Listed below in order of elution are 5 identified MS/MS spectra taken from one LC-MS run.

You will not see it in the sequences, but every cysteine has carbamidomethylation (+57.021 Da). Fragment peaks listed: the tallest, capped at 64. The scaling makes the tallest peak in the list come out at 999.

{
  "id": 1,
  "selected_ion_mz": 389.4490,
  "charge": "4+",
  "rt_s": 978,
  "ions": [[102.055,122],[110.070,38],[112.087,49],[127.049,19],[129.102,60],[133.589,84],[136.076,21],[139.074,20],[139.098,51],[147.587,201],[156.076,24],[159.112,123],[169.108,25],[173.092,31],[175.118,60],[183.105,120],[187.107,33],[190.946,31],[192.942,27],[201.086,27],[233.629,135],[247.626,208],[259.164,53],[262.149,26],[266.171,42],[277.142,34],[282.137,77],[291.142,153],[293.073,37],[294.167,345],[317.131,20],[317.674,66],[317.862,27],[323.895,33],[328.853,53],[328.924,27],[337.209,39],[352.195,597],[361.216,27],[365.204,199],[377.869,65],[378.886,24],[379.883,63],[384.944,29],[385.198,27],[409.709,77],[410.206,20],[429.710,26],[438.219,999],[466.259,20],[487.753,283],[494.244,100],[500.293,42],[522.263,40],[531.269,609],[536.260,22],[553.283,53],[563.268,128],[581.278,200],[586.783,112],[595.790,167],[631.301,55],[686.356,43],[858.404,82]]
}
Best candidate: RHAESVGDGERVSR
Confidence: 0.99
Not ruled out: nothing close
Theoretical neutral mass: 1553.7659 Da
Backbone bonds with an ion: 11 of 13
Fragment annotation: 438.219 y8++; 531.269 y10++; 352.195 y6++; 294.167 b2; 487.753 y9++; 247.626 b4++; 147.587 b2++; 581.278 b5; 365.204 b3; 595.790 y11++; 291.142 b5++; 563.268 b5-H2O; 159.112 internal SV-CO; 102.055 imm(E); 183.105 b3++; 586.783 y11-H2O++; 494.244 b4; 858.404 y8-NH3; 282.137 b5-H2O++; 409.709 y7++; 175.118 y1; 553.283 a5; 259.164 y4++; 112.087 imm(R-NH3); 686.356 y6-NH3; 500.293 y4-NH3; 266.171 a2; 522.263 y10-H2O++; 337.209 a3; 110.070 imm(H); 277.142 b2-NH3; 187.107 internal SV; 173.092 internal AE-CO; 384.944 precursor-H2O++++; 201.086 internal AE; 361.216 y3; 385.198 precursor-H2O++++ isotope; 429.710 y8-NH3++; 262.149 y2; 139.074 b2-NH3++

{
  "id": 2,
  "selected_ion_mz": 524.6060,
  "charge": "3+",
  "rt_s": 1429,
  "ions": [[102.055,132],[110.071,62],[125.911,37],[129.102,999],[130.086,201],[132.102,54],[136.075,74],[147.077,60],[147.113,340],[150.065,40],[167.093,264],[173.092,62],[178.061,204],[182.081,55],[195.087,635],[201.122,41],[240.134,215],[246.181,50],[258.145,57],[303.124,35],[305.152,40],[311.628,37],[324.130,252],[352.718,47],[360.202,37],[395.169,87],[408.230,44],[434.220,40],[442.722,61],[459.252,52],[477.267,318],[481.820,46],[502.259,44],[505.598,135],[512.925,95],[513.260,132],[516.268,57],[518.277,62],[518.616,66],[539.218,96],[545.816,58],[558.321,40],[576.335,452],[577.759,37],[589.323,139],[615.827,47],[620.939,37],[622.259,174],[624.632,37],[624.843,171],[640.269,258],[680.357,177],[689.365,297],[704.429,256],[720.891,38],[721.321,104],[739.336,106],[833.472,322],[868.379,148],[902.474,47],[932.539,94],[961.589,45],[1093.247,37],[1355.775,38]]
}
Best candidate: GHEASGTVEKVGSSVK
Confidence: 0.99
Not ruled out: nothing close
Theoretical neutral mass: 1570.7951 Da
Backbone bonds with an ion: 12 of 15
Fragment annotation: 129.102 y1-H2O; 195.087 b2; 576.335 y6; 147.113 y1; 833.472 y8; 477.267 y5; 689.365 y14++; 167.093 a2; 640.269 b7; 704.429 y7; 324.130 b3; 240.134 internal EK-H2O; 130.086 y1-NH3; 680.357 y14-H2O++; 622.259 b7-H2O; 624.843 y13++; 868.379 b9; 589.323 y12++; 505.598 y15+++; 102.055 imm(E); 739.336 b8; 721.321 b8-H2O; 539.218 b6; 932.539 y9; 395.169 b4; 110.071 imm(H); 258.145 internal EK; 459.252 y5-H2O; 246.181 y2; 352.718 y7++; 408.230 y8-H2O++; 201.122 internal TV; 558.321 y6-H2O

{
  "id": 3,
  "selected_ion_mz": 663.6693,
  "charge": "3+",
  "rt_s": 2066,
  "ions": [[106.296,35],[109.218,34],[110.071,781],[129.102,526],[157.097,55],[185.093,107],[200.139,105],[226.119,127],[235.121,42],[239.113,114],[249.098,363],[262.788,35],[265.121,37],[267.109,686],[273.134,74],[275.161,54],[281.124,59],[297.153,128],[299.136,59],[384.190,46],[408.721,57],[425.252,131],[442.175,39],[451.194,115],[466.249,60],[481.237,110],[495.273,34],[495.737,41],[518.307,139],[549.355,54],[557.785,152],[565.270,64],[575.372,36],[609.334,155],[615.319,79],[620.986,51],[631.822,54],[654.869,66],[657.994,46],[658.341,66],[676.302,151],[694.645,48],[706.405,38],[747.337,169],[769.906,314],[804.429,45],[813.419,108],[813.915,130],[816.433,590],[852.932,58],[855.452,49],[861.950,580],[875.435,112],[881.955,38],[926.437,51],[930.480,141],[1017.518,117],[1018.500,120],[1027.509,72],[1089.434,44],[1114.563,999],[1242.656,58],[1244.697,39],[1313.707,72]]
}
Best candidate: [Acetyl]-SHPSPQAKPSNPSNPRVF
Confidence: 0.99
Not ruled out: nothing close
Theoretical neutral mass: 1987.9864 Da
Backbone bonds with an ion: 10 of 17
Fragment annotation: 1114.563 y10; 110.071 imm(H); 267.109 b2; 816.433 y7; 861.950 y16++; 249.098 b2-H2O; 769.906 y14++; 747.337 b7; 609.334 internal PSPQAK; 557.785 y10++; 676.302 b6; 930.480 y8; 518.307 y4; 425.252 internal PQAK; 813.915 y15++ isotope; 297.153 internal PQA; 226.119 internal PQ; 1017.518 y9; 451.194 b4; 239.113 a2; 875.435 b8; 481.237 internal PSPQA; 813.419 y15++; 185.093 internal PS; 200.139 internal AK; 615.319 y5-NH3; 1313.707 y12; 299.136 internal PSN; 281.124 internal PSN-H2O; 1242.656 y11; 408.721 y7++; 157.097 internal PS-CO; 384.190 internal SPQA; 657.994 precursor-NH3+++; 235.121 internal HP

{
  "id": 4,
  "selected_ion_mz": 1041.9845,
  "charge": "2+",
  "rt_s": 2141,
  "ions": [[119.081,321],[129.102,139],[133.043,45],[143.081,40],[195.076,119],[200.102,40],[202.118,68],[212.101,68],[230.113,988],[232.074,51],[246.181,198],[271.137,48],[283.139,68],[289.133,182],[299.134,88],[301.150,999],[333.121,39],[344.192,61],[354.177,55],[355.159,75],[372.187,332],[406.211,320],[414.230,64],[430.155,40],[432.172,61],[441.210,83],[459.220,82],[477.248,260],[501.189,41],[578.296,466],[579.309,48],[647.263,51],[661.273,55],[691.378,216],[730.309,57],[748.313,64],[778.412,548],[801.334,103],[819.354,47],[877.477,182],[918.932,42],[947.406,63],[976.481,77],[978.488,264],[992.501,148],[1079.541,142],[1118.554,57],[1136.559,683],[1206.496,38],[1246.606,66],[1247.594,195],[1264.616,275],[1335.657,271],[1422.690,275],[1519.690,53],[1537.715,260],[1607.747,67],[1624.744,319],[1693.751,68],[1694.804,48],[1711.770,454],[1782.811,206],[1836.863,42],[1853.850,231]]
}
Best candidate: TQAASSDSAQGSDVSLTACKV
Confidence: 0.99
Not ruled out: nothing close
Theoretical neutral mass: 2081.9535 Da
Backbone bonds with an ion: 18 of 20
Fragment annotation: 301.150 b3; 230.113 b2; 1136.559 y11; 778.412 y7; 578.296 y5; 1711.770 y17; 372.187 b4; 406.211 y3; 1624.744 y16; 1422.690 y14; 1264.616 y12; 1335.657 y13; 477.248 y4; 1537.715 y15; 1853.850 y19; 691.378 y6; 1782.811 y18; 246.181 y2; 1247.594 y12-NH3; 877.477 y8; 289.133 internal CK; 992.501 y9; 1079.541 y10; 801.334 b9-H2O; 441.210 b5-H2O; 459.220 b5; 355.159 b4-NH3; 202.118 a2; 212.101 b2-H2O; 283.139 b3-H2O; 1246.606 y12-H2O; 748.313 b8; 947.406 b10; 344.192 a4; 1118.554 y11-H2O; 661.273 b7; 354.177 b4-H2O; 1519.690 y15-H2O; 232.074 internal AC; 271.137 internal QAA; 819.354 b9; 133.043 imm(C(cam)); 143.081 internal AA; 200.102 internal QA; 333.121 internal TAC; 1206.496 b13

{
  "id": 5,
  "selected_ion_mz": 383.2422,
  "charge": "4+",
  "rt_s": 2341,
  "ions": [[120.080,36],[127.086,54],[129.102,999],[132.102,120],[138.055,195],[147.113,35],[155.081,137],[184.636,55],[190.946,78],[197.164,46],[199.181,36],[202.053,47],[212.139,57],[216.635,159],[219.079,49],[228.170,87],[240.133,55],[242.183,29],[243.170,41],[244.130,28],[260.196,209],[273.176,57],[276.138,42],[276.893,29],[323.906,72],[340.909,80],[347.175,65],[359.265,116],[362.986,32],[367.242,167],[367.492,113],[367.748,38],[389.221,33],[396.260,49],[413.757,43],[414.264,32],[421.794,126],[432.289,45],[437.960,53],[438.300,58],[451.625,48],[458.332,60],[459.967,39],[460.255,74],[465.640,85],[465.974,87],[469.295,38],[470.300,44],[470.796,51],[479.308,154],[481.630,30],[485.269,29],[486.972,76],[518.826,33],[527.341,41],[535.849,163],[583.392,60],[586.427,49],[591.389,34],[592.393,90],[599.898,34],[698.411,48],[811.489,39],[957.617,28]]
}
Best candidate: AM[Oxidation]KILDKQKVVKL
Confidence: 0.99
Not ruled out: nothing close
Theoretical neutral mass: 1528.9375 Da
Backbone bonds with an ion: 11 of 12
Fragment annotation: 260.196 y2; 367.242 precursor-CH4SO++++; 535.849 y9++; 479.308 y8++; 155.081 b2-CH4SO; 421.794 y7++; 132.102 y1; 359.265 y3; 367.492 precursor-CH4SO++++ isotope; 592.393 y10++; 486.972 y12+++; 460.255 b4; 347.175 b3; 583.392 y10-H2O++; 458.332 y4; 437.960 y11+++; 470.796 y8-NH3++; 396.260 b4-CH4SO; 586.427 y5; 219.079 b2; 470.300 y8-H2O++; 527.341 y9-NH3++; 243.170 y2-NH3; 389.221 internal M[Oxidation]KI; 485.269 internal LDKQ

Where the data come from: Taxonomy: Homo sapiens. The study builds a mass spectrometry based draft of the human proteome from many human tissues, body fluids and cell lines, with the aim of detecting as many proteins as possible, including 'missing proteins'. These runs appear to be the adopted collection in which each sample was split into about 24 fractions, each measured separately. The spectra were recorded with HCD fragmentation.